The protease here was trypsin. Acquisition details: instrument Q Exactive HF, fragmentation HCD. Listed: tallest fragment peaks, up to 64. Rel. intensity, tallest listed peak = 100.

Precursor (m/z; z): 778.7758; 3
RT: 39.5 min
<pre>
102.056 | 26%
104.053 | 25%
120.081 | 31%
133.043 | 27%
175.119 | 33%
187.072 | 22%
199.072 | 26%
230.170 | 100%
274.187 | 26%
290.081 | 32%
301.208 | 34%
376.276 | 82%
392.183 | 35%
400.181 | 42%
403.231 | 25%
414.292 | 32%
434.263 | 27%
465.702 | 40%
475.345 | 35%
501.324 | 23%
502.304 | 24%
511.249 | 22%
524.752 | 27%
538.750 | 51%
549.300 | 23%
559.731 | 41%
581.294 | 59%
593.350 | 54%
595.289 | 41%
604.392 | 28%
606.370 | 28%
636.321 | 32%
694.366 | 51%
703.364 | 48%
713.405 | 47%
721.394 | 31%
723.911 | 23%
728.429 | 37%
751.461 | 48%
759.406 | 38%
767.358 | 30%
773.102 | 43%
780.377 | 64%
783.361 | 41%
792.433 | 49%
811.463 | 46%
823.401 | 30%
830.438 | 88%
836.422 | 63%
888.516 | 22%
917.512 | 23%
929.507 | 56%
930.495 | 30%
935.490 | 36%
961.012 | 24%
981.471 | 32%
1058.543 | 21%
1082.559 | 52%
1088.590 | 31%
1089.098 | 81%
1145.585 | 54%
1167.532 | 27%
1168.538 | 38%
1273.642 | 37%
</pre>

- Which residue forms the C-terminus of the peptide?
  Lysine, K.

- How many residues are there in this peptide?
  Peptide length = 14 residues.

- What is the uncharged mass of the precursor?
  With 1.00728 as the proton mass, (m/z − 1.00728) × 3 = 2333.306 Da.

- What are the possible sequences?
  (+229.16)-AISPDK(+229.16)DNFHFEVK(+229.16) (99%)

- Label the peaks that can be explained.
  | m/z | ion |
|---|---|
| 102.056 | imm(E) |
| 120.081 | imm(F) |
| 230.170 | whole tag |
| 301.208 | b1 |
| 376.276 | y1 |
| 414.292 | b2 |
| 475.345 | y2 |
| 501.324 | b3 |
| 593.350 | b7²⁺ |
| 604.392 | y3 |
| 713.405 | b5 |
| 723.911 | b9²⁺ |
| 751.461 | y4 |
| 773.102 | precursor-NH3³⁺ |
| 792.433 | b10²⁺ |
| 811.463 | y9²⁺ |
| 888.516 | y5 |
| 917.512 | y11²⁺ |
| 930.495 | b12²⁺ |
| 961.012 | y12²⁺ |